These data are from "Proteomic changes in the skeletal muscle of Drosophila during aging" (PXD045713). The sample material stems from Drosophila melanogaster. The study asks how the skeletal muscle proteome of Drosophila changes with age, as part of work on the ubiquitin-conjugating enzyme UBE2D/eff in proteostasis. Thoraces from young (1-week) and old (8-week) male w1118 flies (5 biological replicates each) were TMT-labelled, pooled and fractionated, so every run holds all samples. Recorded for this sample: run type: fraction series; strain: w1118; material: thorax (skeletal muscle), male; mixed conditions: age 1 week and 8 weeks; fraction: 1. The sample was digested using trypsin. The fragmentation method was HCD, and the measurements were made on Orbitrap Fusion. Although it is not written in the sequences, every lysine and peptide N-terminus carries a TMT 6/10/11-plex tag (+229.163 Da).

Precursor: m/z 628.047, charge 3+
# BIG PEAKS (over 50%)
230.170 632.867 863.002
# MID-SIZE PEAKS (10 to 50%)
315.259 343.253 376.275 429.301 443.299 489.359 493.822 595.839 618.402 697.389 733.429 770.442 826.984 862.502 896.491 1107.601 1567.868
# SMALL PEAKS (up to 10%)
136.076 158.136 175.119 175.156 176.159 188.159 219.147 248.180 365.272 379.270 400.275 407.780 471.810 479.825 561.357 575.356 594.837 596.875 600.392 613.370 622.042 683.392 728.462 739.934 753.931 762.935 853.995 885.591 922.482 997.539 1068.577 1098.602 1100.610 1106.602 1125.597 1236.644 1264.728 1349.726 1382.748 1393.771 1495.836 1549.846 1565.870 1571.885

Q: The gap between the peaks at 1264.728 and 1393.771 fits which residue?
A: A gap of 129.043 fits glutamate (E), residue mass 129.043.

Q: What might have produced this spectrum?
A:
#1 LGKGATYDEIK - high

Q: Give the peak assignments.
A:
- whole tag, 230.170
- b8 2+, 632.867
- y1, 376.275
- y3, 618.402
- b9 2+, 697.389
- y10 2+, 770.442
- y2, 489.359
- y4, 733.429
- b1, 343.253
- b6 2+, 493.822
- b5 2+, 443.299
- y5, 896.491
- a1, 315.259
- y8, 1125.597
- y6, 997.539
- b10 2+, 753.931
- b7 2+, 575.356
- prec-H2O 3+, 622.042
- b8, 1264.728
- b4 2+, 407.780
- y3-H2O, 600.392
- b2, 400.275
- b9, 1393.771
- b3 2+, 379.270
- immonium Y, 136.076
- y7, 1068.577
- b5, 885.591

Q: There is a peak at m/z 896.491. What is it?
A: The annotation at m/z 896.491 is y5, which stands for the last 5 residues (YDEIK), charge 1+.

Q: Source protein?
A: Glyceraldehyde-3-phosphate dehydrogenase 1 (Gapdh1, P07486), residues 246 to 256.